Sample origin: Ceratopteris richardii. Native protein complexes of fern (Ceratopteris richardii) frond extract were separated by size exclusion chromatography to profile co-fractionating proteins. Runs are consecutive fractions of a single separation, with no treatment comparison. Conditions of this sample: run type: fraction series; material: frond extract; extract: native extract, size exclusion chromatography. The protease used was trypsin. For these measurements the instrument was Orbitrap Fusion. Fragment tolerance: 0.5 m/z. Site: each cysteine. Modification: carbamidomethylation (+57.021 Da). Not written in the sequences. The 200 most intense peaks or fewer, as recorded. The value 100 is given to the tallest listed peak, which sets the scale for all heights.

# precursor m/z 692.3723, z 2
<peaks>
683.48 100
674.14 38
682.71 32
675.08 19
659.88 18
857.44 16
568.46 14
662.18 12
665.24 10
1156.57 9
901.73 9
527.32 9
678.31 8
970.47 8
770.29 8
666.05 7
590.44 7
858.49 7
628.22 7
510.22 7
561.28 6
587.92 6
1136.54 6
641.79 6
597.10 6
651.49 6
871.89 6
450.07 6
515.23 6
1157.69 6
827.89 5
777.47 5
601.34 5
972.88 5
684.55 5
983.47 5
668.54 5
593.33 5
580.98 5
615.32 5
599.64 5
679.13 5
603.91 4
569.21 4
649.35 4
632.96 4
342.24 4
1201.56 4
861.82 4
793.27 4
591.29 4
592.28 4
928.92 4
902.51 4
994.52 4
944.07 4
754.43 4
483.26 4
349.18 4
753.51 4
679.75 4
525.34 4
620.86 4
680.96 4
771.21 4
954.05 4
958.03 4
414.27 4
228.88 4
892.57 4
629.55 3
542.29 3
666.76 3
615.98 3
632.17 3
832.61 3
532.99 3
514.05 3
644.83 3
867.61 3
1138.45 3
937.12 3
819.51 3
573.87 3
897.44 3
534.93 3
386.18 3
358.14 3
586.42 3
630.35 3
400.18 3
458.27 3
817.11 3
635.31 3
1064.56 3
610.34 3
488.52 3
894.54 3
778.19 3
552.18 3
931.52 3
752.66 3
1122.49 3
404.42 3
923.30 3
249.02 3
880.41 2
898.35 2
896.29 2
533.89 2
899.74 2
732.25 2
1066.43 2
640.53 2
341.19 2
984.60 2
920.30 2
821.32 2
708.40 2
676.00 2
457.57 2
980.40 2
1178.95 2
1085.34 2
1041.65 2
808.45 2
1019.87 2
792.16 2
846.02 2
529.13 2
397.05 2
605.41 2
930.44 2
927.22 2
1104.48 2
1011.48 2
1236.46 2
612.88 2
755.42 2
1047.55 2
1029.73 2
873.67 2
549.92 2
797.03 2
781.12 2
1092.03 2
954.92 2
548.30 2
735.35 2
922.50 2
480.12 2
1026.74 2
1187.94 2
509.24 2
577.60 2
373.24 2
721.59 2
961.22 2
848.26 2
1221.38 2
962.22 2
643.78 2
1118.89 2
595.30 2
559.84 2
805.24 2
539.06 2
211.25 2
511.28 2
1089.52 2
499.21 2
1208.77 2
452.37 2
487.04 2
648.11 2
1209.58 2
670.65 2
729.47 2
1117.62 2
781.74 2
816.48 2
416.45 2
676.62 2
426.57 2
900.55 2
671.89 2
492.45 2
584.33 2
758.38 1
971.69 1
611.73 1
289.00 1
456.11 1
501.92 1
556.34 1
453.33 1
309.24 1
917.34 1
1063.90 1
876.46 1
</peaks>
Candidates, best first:
  QVWLSSPVSGPAR (high)
Chemical formula: C62H98N18O18; Theoretical neutral mass: 1382.7306 Da; Matched intensity: 9%; Bond coverage: 5 of 12; From protein: ferroxidase (KP509_13G099100, A0A8T2TNU6); Protein positions: 245-257; Protein's organism: Ceratopteris richardii; Observed mass: 1382.730 Da; Residues whose order the peaks leave open: Q1-V2, S5-V8, G10-R13
Assignments: 400.18: y4, 857.44: y9, 970.47: y10, 1156.57: y11, 414.27: b3, 527.32: b4, 897.44: b8, 510.22: b4-NH3, 880.41: b8-NH3, 386.18: a3, 511.28: b4-NH3 iso1, 858.49: y9 iso1, 1157.69: y11 iso1